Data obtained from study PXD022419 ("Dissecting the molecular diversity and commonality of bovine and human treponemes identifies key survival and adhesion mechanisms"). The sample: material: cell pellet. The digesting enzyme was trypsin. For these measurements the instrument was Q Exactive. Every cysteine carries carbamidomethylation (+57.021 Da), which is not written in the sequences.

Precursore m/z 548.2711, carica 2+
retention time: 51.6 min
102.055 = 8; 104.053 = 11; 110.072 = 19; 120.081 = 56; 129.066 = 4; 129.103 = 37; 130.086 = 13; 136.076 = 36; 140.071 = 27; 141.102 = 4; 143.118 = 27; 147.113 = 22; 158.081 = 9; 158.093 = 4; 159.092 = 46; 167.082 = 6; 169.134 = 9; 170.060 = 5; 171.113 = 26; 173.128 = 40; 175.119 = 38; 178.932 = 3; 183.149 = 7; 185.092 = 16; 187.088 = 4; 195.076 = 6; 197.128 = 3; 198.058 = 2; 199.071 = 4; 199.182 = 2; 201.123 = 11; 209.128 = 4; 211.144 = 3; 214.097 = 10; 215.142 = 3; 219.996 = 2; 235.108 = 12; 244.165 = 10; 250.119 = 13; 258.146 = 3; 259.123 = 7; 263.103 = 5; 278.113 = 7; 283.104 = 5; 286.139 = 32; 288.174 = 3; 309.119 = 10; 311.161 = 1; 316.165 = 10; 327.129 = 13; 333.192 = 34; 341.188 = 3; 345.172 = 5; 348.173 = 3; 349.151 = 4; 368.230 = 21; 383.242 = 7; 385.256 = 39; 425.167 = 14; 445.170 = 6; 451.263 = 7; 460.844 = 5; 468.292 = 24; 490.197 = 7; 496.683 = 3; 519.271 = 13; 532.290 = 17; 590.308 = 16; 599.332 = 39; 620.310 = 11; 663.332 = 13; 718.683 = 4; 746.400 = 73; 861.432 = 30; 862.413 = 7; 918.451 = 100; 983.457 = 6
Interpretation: LGDFMM[Oxidation]PIR
Match confidence: 98%
PTMs: oxidation on M6
Elemental formula: C48H78N12O13S2
Calculated mass: 1094.5253 Da
Precursor mass error: +2.2 ppm
Share of listed intensity explained: 47%
Bond coverage: 6 of 8
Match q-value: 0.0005
Neutral mass: 1094.528 Da
Order not fixed by the main ion series: L1-G2, P7-I8
Ions assigned: y1 at 175.119, y3 at 385.256, y4 at 532.290, y5 at 663.332, b2 at 171.113, b3 at 286.139, y1-NH3 at 158.093, y3-NH3 at 368.230, y4-CH4SO at 468.292, y5-CH4SO at 599.332, y6-CH4SO at 746.400, y7-CH4SO at 861.432, y8-CH4SO at 918.451, a2 at 143.118, a3 at 258.146, M immonium at 104.053, F immonium at 120.081